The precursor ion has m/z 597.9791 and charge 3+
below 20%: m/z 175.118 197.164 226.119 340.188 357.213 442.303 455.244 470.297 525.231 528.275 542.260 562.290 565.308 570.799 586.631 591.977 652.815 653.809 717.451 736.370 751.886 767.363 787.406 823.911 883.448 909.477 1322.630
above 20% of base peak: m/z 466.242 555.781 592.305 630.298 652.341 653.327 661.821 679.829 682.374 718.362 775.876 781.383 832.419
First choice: KLDLPDSNKESVYQR, probability 99%
PTMs: none
Theoretical neutral mass: 1790.9163 Da
Mass error: -0.4 ppm
Explained intensity: 81%
Observed mass: 1790.915 Da
Order not fixed by the main ion series: P5-D6, S7-N8, Y13-Q14
Matched peaks: 175.118: y1 | 466.242: y3 | 565.308: y4 | 652.341: y5 | 781.383: y6 | 909.477: y7 | 455.244: y7^2 | 555.781: y9^2 | 1322.630: y11 | 661.821: y11^2 | 718.362: y12^2 | 775.876: y13^2 | 832.419: y14^2 | 357.213: b3 | 470.297: b4 | 682.374: b6 | 883.448: b8 | 570.799: b10^2 | 652.815: y11-H2O^2 | 767.363: y13-NH3^2 | 823.911: y14-NH3^2 | 340.188: b3-NH3 | 562.290: b10-NH3^2 | 736.370: b13-H2O^2 | 442.303: a4 | 591.977: p-H2O^3 | 592.305: p-NH3^3 | 542.260: int(PDSNK)

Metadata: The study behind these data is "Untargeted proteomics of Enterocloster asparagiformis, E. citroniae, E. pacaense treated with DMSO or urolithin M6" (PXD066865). Sample conditions: material: cell lysate; treatment: vehicle (DMSO); time: 4 h. Proteins were digested with trypsin. Analysis was carried out on Orbitrap Fusion.